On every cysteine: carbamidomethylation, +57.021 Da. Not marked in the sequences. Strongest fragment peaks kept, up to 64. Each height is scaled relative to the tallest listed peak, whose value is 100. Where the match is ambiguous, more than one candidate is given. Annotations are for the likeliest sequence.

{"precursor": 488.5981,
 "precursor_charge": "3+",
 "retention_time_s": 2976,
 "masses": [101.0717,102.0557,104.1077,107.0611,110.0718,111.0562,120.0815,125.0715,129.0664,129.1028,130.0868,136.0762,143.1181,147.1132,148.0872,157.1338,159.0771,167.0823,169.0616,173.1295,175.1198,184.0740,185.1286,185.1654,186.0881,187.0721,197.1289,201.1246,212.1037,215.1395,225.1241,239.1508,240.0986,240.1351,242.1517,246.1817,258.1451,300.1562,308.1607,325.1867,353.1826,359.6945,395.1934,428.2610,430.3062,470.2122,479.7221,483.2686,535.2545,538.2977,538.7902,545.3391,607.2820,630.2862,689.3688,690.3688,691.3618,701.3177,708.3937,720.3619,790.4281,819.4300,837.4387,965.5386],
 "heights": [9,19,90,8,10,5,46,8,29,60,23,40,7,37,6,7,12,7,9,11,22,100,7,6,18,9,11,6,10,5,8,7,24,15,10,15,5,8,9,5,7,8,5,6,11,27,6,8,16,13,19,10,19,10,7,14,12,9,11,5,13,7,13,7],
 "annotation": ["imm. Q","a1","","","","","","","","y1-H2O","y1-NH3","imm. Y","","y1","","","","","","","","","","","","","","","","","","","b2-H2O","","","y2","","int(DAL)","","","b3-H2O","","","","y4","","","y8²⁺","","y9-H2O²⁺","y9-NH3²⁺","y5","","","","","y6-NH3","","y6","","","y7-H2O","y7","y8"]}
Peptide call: EQIQKEYDALVK (99%)
Mods: none; Formula: C65H106N16O22; Calculated mass: 1462.7668 Da; Precursor error: +3.9 ppm; Bonds covered: 7 of 11; Stretches of unproven order: E1-Q4, A9-L10

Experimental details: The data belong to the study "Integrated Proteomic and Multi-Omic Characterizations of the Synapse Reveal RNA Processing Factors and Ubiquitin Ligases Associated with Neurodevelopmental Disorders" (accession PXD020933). Species listed for the study: Homo sapiens and Mus musculus. Sample details: material: cortex; genotype: wild type; treatment: immunoprecipitation with anti-CUL3; time: adult; extract: immunoprecipitate. Proteolysis was carried out with trypsin. Instrument and fragmentation method: Q Exactive, HCD.